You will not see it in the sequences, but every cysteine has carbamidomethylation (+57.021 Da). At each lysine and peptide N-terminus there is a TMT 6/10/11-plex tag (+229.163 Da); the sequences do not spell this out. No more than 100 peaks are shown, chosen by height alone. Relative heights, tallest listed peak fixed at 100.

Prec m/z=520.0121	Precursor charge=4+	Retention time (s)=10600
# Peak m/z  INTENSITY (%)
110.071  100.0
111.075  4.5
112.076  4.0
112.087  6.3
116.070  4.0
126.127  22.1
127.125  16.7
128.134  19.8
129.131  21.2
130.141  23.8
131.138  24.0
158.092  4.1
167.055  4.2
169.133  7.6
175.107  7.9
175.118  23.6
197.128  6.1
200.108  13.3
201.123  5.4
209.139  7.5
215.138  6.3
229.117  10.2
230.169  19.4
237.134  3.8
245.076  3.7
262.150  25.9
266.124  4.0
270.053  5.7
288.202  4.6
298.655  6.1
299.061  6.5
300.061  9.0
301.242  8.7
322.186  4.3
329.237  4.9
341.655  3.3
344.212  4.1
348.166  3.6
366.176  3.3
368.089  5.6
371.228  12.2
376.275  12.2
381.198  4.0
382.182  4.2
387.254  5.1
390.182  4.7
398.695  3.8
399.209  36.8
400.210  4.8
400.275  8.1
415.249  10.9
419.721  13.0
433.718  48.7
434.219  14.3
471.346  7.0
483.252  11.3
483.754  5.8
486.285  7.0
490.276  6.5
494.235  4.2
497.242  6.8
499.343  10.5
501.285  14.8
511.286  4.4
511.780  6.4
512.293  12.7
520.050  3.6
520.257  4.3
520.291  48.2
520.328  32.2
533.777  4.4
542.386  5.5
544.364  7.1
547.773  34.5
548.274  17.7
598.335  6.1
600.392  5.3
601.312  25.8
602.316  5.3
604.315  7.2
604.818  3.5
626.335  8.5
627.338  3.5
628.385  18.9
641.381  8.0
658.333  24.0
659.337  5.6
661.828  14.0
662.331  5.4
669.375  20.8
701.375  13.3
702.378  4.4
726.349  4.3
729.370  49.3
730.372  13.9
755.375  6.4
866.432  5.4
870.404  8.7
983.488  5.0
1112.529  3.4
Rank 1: GGAADGAHVEIDENLHSR
Chance of being right: 0.99
Mods: only the fixed ones
Monoisotopic mass: 2076.0187 Da
Intensity explained: 68%
Bonds covered: 16 of 17
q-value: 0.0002
Source protein: E1 ubiquitin-activating enzyme (CHLRE_09g386400v5, A8J1C1)
Location: 26-43
Stretches of unproven order: G1-G2
Fragment matches: y1 +R at 175.118; y2 +S at 262.150; y3 +H at 399.209; y3++ at 200.108; y4 +L at 512.293; y5 +N at 626.335; y6 +E at 755.375; y7 +D at 870.404; y8 +I at 983.488; y9 +E at 1112.529; b2 +GG at 344.212; b3 +A at 415.249; b4 +A at 486.285; b5 +D at 601.312; b6 +G at 658.333; b7 +A at 729.370; b8 +H at 866.432; b8++ at 433.718; b9++ +V at 483.252; b10++ +E at 547.773; b11++ +I at 604.315; b12++ +D at 661.828; b13++ +E at 726.349; y1-NH3 at 158.092; y3-H2O at 381.198; y3-NH3 at 382.182; a3 at 387.254; a7 at 701.375; internal VE-CO at 201.123; internal HV-CO at 209.139; internal VE at 229.117; internal HV at 237.134; internal DE at 245.076; internal GAH at 266.124; internal HVE-H2O at 348.166; internal HVE at 366.176; internal ENLH at 494.235; Imm-H at 110.071; Imm-R-NH3 at 112.087; tag ion at 230.169; reporter ion at 126.127; reporter ion at 127.125; reporter ion at 128.134; reporter ion at 129.131; reporter ion at 130.141; reporter ion at 131.138; Imm-H isotope at 111.075; y3 isotope at 400.210; b8++ isotope at 434.219; b9++ isotope at 483.754; b10++ isotope at 548.274; b5 isotope at 602.316; b11++ isotope at 604.818; y5 isotope at 627.338; b6 isotope at 659.337; b12++ isotope at 662.331; a7 isotope at 702.378; b7 isotope at 730.372

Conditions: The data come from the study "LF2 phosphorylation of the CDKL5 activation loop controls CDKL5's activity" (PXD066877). Sample: Chlamydomonas reinhardtii. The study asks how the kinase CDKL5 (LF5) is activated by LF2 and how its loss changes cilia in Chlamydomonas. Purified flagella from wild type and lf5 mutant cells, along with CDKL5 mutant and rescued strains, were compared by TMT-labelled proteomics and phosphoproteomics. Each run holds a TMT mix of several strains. Sample details: method: TMT 6-plex, Q Exactive Plus. Peptides were generated by digestion with trypsin. The spectra were recorded with HCD fragmentation.